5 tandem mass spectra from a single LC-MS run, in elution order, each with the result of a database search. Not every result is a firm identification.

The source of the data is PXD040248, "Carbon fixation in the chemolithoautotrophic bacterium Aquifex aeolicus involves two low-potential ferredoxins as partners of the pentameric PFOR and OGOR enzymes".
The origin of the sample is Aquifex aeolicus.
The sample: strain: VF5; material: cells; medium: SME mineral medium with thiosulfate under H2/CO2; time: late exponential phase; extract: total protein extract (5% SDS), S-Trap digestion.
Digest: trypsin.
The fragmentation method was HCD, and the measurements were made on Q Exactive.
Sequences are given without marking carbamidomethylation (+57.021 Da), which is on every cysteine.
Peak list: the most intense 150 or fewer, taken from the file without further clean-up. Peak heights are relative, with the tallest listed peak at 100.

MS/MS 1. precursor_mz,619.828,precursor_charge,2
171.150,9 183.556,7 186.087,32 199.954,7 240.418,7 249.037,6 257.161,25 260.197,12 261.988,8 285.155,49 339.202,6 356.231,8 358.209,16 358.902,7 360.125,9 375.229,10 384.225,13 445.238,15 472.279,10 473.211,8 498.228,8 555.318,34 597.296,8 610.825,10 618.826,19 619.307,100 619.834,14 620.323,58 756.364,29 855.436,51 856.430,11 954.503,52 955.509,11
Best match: GGAVVVSSHSPNK - 0.99
Bond coverage: 6 of 12
Source protein: Uncharacterized protein aq_377 (aq_377, O66699)
Neutral mass: 1237.641 Da
Order not fixed by the main ion series: G1-A3, S7-H9, P11-K13
Fragment matches:
358.21  y3 +PNK
445.24  y4 +S
756.36  y7 +SSH
855.44  y8 +V
954.50  y9 +V
186.09  b3 +GGA
285.16  b4 +V
384.23  b5 +V
257.16  a4
356.23  a5
610.83  precursor-H2O(2+)
955.51  y9 13C

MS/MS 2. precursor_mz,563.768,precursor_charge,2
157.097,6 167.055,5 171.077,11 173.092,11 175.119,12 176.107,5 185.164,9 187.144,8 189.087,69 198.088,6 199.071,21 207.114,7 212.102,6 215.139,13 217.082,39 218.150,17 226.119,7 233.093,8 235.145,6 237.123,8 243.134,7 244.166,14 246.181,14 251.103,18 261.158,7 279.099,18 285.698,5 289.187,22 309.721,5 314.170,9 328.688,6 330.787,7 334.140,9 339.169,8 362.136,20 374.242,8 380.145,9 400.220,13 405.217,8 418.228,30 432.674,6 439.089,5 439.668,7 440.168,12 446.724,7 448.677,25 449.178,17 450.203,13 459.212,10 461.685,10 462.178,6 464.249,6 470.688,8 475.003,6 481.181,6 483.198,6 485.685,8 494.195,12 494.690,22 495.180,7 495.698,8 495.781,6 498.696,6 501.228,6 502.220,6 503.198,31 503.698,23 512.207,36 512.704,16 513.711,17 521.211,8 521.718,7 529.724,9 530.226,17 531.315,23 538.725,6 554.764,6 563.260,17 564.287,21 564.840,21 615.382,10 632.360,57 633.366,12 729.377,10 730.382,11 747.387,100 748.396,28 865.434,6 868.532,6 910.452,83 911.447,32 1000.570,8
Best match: DTYDTIEAAK - 0.99
Bond coverage: 7 of 9
Source protein: Nicotinate phosphoribosyltransferase (aq_1056, O67155)
Neutral mass: 1125.521 Da
Order not fixed by the main ion series: D1-T2, A9-K10
Fragment matches:
218.15  y2 +AK
289.19  y3 +A
418.23  y4 +E
531.32  y5 +I
632.36  y6 +T
747.39  y7 +D
910.45  y8 +Y
217.08  b2 +DT
380.15  b3 +Y
400.22  y4-H2O
729.38  y7-H2O
446.72  y8-H2O(2+)
199.07  b2-H2O
362.14  b3-H2O
189.09  a2
554.76  precursor-H2O(2+)
187.14  internal-TI-CO
215.14  internal-TI
243.13  internal-IE
251.10  internal-YD-CO
279.10  internal-YD
314.17  internal-IEA
459.21  internal-DTIE
633.37  y6 13C
748.40  y7 13C

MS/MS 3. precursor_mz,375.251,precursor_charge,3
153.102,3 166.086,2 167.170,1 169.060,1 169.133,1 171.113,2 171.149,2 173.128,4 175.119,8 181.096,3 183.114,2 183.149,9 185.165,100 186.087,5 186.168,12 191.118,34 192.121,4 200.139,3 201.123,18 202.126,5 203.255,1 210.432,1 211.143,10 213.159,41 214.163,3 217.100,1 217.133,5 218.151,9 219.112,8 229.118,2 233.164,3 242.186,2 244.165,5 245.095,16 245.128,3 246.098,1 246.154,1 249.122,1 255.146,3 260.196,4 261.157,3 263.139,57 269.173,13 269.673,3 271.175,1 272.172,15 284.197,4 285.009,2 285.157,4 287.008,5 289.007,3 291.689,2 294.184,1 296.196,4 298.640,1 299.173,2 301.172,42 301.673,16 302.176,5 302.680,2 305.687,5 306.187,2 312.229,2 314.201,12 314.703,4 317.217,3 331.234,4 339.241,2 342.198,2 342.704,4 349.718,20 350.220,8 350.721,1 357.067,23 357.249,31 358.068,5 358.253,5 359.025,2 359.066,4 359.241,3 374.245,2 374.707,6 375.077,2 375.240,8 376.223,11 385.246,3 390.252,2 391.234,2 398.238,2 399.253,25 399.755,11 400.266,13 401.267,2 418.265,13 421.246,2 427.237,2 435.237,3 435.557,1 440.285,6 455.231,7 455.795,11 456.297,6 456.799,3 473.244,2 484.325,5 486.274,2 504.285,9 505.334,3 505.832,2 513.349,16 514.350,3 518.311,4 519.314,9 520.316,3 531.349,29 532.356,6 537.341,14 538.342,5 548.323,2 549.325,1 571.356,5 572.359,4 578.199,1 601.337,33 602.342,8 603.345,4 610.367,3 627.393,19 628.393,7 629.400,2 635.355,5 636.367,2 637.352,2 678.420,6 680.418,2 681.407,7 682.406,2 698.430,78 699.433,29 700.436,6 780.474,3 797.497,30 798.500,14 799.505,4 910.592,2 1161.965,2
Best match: IVIVANLKPR isolated at M+1 - 0.99
Bond coverage: 9 of 9
Source protein: Methionine--tRNA ligase (metG', O66738)
Neutral mass: 1122.731 Da (M+1 peak)
Order not fixed by the main ion series: none
Fragment matches:
175.12  y1 +R
272.17  y2 +P
400.27  y3 +K
513.35  y4 +L
627.39  y5 +N
314.20  y5(2+)
698.43  y6 +A
349.72  y6(2+)
797.50  y7 +V
399.25  y7(2+)
910.59  y8 +I
455.80  y8(2+)
505.33  y9(2+) +V
213.16  b2 +IV
255.15  y2-NH3
610.37  y5-NH3
305.69  y5-NH3(2+)
681.41  y6-NH3
780.47  y7-NH3
185.17  a2
171.11  internal-VA
186.09  internal-AN
242.19  internal-LK
284.20  internal-IVA
285.16  internal-VAN
299.17  internal-ANL
312.23  internal-VIV
339.24  internal-LKP
398.24  internal-IVAN
186.17  a2 13C
214.16  b2 13C
306.19  y5-NH3(2+) 13C
314.70  y5(2+) 13C
350.22  y6(2+) 13C
350.72  y6(2+) 13C2
399.76  y7(2+) 13C
401.27  y3 13C
456.30  y8(2+) 13C
456.80  y8(2+) 13C2
505.83  y9(2+) 13C
514.35  y4 13C
628.39  y5 13C
629.40  y5 13C2
682.41  y6-NH3 13C
699.43  y6 13C
700.44  y6 13C2
798.50  y7 13C
799.51  y7 13C2

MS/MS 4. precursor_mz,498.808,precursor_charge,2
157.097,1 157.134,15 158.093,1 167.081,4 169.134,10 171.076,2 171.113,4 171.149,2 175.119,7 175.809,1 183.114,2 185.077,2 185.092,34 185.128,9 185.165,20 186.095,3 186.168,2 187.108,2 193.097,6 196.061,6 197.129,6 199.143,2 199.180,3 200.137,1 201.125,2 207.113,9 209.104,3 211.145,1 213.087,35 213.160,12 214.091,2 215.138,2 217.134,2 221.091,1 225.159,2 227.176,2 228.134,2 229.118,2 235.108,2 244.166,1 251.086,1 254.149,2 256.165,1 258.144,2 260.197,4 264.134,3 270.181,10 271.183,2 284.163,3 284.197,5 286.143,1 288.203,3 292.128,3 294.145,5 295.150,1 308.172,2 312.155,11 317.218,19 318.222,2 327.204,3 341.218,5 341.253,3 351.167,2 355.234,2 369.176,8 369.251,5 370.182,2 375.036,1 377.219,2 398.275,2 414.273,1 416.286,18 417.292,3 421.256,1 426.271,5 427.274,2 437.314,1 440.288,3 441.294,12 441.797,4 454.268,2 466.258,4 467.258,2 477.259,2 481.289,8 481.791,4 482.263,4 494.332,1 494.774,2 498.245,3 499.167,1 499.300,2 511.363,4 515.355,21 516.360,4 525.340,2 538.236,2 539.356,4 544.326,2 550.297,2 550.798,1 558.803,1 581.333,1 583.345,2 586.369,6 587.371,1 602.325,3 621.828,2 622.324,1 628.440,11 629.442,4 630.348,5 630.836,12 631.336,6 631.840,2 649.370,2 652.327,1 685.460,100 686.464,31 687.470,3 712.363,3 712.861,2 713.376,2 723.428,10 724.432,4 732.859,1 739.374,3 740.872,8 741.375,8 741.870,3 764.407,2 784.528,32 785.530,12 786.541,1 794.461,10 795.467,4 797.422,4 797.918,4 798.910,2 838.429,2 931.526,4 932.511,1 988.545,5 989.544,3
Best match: DPVGIVVGLK - 0.99
Bond coverage: 8 of 9
Source protein: Transcription termination/antitermination protein NusA (nusA, O66618)
Neutral mass: 995.601 Da
Order not fixed by the main ion series: L9-K10
Fragment matches:
260.20  y2 +LK
317.22  y3 +G
416.29  y4 +V
515.36  y5 +V
628.44  y6 +I
685.46  y7 +G
784.53  y8 +V
441.29  y9(2+) +P
213.09  b2 +DP
312.16  b3 +V
369.18  b4 +G
482.26  b5 +I
581.33  b6 +V
398.28  y4-H2O
294.15  b3-H2O
351.17  b4-H2O
185.09  a2
284.16  a3
454.27  a5
157.10  internal-VG
169.13  internal-PV-CO
171.11  internal-GI
171.15  internal-VV-CO
185.17  internal-IV-CO
197.13  internal-PV
199.14  internal-VV
213.16  internal-IV
254.15  internal-PVG
256.17  internal-VVG
270.18  internal-VGI
369.25  internal-VGIV
186.10  a2 13C
186.17  internal-IV-CO 13C
214.09  b2 13C
271.18  internal-VGI 13C
295.15  b3-H2O 13C
318.22  y3 13C
370.18  b4 13C
417.29  y4 13C
441.80  y9(2+) 13C
516.36  y5 13C
629.44  y6 13C
686.46  y7 13C
687.47  y7 13C2
785.53  y8 13C

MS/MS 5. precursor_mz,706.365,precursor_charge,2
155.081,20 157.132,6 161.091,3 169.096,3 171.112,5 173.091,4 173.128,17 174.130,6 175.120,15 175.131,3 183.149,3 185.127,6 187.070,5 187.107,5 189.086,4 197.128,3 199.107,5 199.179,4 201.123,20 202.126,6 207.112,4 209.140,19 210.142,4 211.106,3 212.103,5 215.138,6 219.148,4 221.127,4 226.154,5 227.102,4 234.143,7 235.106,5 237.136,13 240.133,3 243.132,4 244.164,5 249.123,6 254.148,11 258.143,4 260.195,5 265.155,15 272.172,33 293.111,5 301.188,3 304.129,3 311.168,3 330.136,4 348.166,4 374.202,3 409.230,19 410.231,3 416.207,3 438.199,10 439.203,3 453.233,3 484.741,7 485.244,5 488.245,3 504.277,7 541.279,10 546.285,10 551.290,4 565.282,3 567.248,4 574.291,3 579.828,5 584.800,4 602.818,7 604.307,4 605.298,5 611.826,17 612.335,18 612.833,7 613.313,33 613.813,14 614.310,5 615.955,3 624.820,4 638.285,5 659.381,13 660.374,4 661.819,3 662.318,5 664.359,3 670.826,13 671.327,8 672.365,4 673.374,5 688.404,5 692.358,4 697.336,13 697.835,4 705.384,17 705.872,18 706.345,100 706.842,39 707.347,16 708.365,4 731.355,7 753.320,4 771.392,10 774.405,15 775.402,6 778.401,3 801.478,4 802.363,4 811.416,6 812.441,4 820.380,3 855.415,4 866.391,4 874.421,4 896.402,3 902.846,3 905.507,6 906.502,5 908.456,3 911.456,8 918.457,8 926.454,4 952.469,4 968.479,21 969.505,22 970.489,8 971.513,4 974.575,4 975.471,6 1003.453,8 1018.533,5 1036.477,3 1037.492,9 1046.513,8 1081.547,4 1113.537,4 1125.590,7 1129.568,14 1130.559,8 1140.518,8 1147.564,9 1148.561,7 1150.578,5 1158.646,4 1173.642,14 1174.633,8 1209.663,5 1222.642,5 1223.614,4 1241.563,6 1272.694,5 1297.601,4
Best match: STPGVGTFLIGM(ox)SK isolated at M+1 - 0.60
Neutral mass: 1410.715 Da (M+1 peak)
Fragment matches:
234.14  y2 +SK
438.20  y4 +GM(ox)
664.36  y6 +LI
969.51  y9 +GTF
1125.59  y11 +GV
1222.64  y12 +P
611.83  y12(2+)
189.09  b2 +ST
374.20  y4-CH4SO
905.51  y9-CH4SO
952.47  y9-NH3
1158.65  y12-CH4SO
579.83  y12-CH4SO(2+)
602.82  y12-H2O(2+)
161.09  a2
258.14  a3
439.20  y4 13C
906.50  y9-CH4SO 13C